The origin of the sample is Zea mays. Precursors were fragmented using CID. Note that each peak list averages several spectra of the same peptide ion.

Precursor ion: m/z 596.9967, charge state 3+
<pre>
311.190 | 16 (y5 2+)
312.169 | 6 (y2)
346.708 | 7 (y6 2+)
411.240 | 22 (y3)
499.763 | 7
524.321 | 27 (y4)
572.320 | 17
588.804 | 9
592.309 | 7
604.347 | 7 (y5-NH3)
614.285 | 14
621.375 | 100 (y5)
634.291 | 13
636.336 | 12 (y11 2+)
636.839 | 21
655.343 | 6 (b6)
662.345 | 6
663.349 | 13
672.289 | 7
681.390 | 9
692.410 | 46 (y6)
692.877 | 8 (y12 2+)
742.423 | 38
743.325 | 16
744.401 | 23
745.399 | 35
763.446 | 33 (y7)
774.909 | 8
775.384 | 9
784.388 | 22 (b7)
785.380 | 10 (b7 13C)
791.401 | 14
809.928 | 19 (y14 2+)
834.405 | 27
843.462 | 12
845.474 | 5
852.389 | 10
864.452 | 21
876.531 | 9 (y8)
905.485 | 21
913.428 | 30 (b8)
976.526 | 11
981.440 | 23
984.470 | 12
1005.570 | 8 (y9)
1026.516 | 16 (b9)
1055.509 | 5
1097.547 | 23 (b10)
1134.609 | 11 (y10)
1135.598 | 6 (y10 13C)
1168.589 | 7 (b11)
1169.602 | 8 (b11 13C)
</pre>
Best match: GLAYLHEEIAAPIVHR [secure]
Chemical formula: C82H129N23O22
Monoisotopic mass: 1787.9683 Da
Share of listed intensity explained: 53%
Backbone bonds with an ion: 12 of 15
Residues whose order the peaks leave open: G1-L2, A3-Y4, H15-R16